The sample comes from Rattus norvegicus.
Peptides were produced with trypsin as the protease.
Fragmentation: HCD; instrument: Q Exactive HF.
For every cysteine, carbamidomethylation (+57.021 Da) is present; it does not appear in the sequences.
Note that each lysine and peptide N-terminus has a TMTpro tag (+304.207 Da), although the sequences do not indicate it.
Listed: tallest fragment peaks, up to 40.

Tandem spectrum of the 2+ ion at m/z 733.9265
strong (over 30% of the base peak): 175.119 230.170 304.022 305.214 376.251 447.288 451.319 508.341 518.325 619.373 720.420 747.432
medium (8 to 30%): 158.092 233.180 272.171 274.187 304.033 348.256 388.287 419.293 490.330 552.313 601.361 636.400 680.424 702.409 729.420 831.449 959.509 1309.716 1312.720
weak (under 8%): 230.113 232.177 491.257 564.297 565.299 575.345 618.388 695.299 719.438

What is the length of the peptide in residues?
Length: 9 residues.

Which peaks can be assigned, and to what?
451.319 -> y1 | 508.341 -> y2 | 720.420 -> y4 | 376.251 -> b1 | 447.288 -> b2 | 518.325 -> b3 | 619.373 -> b4 | 747.432 -> b5 | 959.509 -> b7 | 702.409 -> y4-H2O | 831.449 -> y5-NH3 | 601.361 -> b4-H2O | 729.420 -> b5-H2O | 348.256 -> a1 | 419.293 -> a2 | 490.330 -> a3 | 719.438 -> a5 | 230.113 -> internal TQ | 305.214 -> intact tag

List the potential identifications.
AAATQPDGK, probability 0.99

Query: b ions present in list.
b1, b2, b3, b4, b5 and b7.

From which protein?
Staphylococcal nuclease domain-containing protein 1 (Snd1, Q66X93), residues 62 to 70.

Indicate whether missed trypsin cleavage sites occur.
Zero missed sites.

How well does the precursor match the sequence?
By calculation the m/z is 733.9266, which means an error of -0.1 ppm.